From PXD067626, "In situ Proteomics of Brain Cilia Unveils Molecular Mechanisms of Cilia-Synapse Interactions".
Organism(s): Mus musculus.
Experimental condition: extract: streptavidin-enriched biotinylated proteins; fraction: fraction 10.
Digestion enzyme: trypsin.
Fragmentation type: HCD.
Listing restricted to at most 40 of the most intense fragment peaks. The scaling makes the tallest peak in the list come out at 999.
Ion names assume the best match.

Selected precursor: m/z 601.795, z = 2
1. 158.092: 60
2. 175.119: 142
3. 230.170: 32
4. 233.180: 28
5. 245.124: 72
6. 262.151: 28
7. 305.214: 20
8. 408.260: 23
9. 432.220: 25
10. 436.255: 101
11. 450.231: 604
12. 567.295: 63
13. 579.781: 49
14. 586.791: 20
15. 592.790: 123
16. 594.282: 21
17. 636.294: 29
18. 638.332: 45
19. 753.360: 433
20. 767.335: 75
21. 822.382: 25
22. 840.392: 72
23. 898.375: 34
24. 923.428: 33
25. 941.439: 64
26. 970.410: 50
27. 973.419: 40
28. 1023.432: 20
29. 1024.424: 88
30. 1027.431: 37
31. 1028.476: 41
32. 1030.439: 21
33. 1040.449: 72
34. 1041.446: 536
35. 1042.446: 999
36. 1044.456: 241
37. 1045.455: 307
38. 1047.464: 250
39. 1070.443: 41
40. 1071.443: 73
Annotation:
y1 175.12
y2 262.15
y4 450.23
y6 636.29
y7 767.34
b1 436.26
b2 567.30
b3 638.33
b4 753.36
b5 840.39
b6 941.44
b7 1028.48
y1-NH3 158.09
y2-NH3 245.12
y4-H2O 432.22
b5-H2O 822.38
b6-H2O 923.43
a1 408.26
prec-H2O(2+) 592.79
tag ion 305.21
Proposed sequence: (tmtpro)-MMADSTSR
Conf.: 99%
PTMs: a TMTpro tag on the N-terminus; Formula: C41[13C]7H84N12[15N]2O17S2; Theoretical neutral mass: 1201.5756 Da; Explained intensity: 41%; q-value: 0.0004; Protein match: V-type proton ATPase catalytic subunit A (Atp6v1a, P50516); Taxon: Mus musculus; Peptide ends: one end was not made by the enzyme; Stretches of unproven order: none